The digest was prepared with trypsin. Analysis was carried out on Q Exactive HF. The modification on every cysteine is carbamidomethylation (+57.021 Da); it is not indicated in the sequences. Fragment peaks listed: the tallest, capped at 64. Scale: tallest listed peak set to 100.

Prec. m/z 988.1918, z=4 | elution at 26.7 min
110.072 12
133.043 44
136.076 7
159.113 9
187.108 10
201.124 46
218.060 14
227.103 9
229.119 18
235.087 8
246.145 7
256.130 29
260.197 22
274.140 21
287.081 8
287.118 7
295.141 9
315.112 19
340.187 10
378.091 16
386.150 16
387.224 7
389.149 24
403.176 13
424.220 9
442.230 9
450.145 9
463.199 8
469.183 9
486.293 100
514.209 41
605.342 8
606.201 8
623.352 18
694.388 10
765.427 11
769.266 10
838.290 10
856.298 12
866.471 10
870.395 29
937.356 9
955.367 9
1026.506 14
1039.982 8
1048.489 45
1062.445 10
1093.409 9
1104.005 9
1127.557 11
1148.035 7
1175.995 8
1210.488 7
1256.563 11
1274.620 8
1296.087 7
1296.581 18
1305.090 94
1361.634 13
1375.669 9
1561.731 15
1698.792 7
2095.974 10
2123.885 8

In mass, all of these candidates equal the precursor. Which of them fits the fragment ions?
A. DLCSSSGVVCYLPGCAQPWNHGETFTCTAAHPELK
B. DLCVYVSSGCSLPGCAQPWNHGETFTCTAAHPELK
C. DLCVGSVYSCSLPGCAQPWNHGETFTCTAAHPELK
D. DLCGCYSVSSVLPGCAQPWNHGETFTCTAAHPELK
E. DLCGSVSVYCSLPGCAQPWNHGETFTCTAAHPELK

D, that is, DLCGCYSVSSVLPGCAQPWNHGETFTCTAAHPELK.

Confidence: 0.99
Fragment matches:
m/z 486.293: y4
m/z 1305.090: y23(2+)
m/z 201.124: a2
m/z 1048.489: y18(2+)
m/z 133.043: imm(C(cam))
m/z 514.209: PGCAQ internal
m/z 256.130: SVS-H2O internal
m/z 870.395: y23(3+)
m/z 389.149: b3
m/z 260.197: y2
m/z 274.140: SVS internal
m/z 315.112: PGC internal
m/z 229.119: b2
m/z 1296.581: y23-NH3(2+)
m/z 623.352: y5
m/z 386.150: PGCA internal
m/z 378.091: CGC internal
m/z 1561.731: y14
m/z 218.060: CG internal
m/z 1026.506: y9
m/z 1361.634: y24(2+)
m/z 856.298: b7
m/z 110.072: imm(H)
m/z 1127.557: y10
m/z 1256.563: y22(2+)
m/z 765.427: y7
m/z 2095.974: y18
m/z 187.108: SV internal
m/z 838.290: b7-H2O
m/z 769.266: b6
m/z 694.388: y6
m/z 866.471: y8
m/z 340.187: PEL internal
m/z 159.113: SV-CO internal
m/z 955.367: b8
m/z 1104.005: y19-NH3(2+)
m/z 937.356: b8-H2O
m/z 1375.669: y12
m/z 227.103: PE internal
m/z 606.201: b5
m/z 1039.982: y18-NH3(2+)
m/z 1274.620: y11
m/z 605.342: y5-H2O
m/z 136.076: imm(Y)
m/z 1296.087: y23-H2O(2+)
m/z 1698.792: y15
m/z 1148.035: y20(2+)
m/z 1210.488: b11-H2O
m/z 387.224: SSVL internal